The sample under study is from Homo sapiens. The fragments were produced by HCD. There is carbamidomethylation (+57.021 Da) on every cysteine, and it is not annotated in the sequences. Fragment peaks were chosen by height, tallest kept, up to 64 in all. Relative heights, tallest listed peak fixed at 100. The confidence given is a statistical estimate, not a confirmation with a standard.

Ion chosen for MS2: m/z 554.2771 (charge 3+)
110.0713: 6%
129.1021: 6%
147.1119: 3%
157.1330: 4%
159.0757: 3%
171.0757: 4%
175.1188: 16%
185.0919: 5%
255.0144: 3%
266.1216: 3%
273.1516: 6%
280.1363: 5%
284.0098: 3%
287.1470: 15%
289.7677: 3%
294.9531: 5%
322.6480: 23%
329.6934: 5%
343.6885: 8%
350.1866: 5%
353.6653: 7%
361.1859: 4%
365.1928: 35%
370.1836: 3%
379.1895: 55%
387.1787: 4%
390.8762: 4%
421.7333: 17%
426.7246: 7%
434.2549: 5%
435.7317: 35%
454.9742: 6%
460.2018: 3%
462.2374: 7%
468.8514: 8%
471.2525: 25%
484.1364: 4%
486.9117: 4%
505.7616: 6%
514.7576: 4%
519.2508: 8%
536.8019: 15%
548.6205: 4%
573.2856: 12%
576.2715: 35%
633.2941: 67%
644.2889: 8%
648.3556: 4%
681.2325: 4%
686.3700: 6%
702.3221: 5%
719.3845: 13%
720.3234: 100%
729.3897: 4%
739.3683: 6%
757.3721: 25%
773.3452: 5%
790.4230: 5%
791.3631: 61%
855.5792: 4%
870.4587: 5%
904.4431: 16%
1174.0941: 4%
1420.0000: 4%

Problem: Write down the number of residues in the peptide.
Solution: A total of 17 residues.

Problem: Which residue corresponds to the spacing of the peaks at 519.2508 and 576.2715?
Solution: The separation is 57.0207, consistent with glycine (G) at residue mass 57.0215.

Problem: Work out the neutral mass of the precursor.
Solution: The expression (m/z − 1.00728) × 3 evaluates to 1659.809 Da.

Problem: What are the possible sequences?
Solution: SPHQHGLLASGGGTADR (prob. 99%)

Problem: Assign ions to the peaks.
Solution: 110.07 immonium H, 159.08 AS internal, 175.12 y1, 185.09 b2, 322.65 b6++, 361.19 y3, 370.18 b7-H2O++, 379.19 b7++, 387.18 y9-H2O++, 426.72 b8-H2O++, 435.73 b8++, 460.20 HQHG internal, 471.25 b9++, 505.76 b10-H2O++, 519.25 y5, 576.27 y6, 633.29 y7, 644.29 b6, 702.32 y8-H2O, 720.32 y8, 739.37 b7-H2O, 757.37 b7, 773.35 y9-H2O, 791.36 y9, 870.46 b8, 904.44 y10

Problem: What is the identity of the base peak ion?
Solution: m/z 720.3234 corresponds to y8, i.e. the last 8 residues (SGGGTADR), charge 1+.